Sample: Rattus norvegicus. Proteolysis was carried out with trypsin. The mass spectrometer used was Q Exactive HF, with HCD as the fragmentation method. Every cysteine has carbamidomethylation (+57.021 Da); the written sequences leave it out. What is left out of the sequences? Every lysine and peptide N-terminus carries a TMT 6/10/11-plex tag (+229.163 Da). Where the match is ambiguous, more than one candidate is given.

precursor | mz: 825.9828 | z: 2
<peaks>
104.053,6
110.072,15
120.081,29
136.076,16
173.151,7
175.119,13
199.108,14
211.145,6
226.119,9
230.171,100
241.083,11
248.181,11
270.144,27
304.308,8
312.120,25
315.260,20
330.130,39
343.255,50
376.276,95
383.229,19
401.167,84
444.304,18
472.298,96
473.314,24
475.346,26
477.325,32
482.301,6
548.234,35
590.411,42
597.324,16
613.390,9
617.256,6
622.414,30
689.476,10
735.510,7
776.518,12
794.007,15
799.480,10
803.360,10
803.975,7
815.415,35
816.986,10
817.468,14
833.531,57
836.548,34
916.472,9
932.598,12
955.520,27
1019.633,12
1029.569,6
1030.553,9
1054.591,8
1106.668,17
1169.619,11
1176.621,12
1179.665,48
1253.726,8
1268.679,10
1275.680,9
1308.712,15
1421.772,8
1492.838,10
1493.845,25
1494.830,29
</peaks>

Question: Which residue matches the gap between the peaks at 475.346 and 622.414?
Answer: It works out to 147.068, which fits phenylalanine (F) (residue mass 147.068).

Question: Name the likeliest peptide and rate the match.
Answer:
1. LEPMDTIFVK, probability 0.99

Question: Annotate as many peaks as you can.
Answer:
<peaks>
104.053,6 imm. M
110.072,15 none
120.081,29 imm. F
136.076,16 none
173.151,7 none
175.119,13 none
199.108,14 none
211.145,6 none
226.119,9 none
230.171,100 cleaved tag
241.083,11 none
248.181,11 none
270.144,27 none
304.308,8 none
312.120,25 none
315.260,20 a1
330.130,39 none
343.255,50 b1
376.276,95 y1
383.229,19 none
401.167,84 none
444.304,18 a2
472.298,96 b2
473.314,24 none
475.346,26 y2
477.325,32 none
482.301,6 none
548.234,35 none
590.411,42 none
597.324,16 none
613.390,9 none
617.256,6 none
622.414,30 y3
689.476,10 none
735.510,7 none
776.518,12 none
794.007,15 none
799.480,10 none
803.360,10 none
803.975,7 none
815.415,35 b5
816.986,10 parent-H2O(2+)
817.468,14 parent-NH3(2+)
833.531,57 none
836.548,34 y5
916.472,9 b6
932.598,12 none
955.520,27 none
1019.633,12 none
1029.569,6 none
1030.553,9 none
1054.591,8 none
1106.668,17 none
1169.619,11 none
1176.621,12 b8
1179.665,48 y8
1253.726,8 none
1268.679,10 none
1275.680,9 b9
1308.712,15 y9
1421.772,8 none
1492.838,10 none
1493.845,25 none
1494.830,29 none
</peaks>

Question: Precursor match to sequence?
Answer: The theoretical m/z is 825.9807, which gives an error of +2.6 ppm.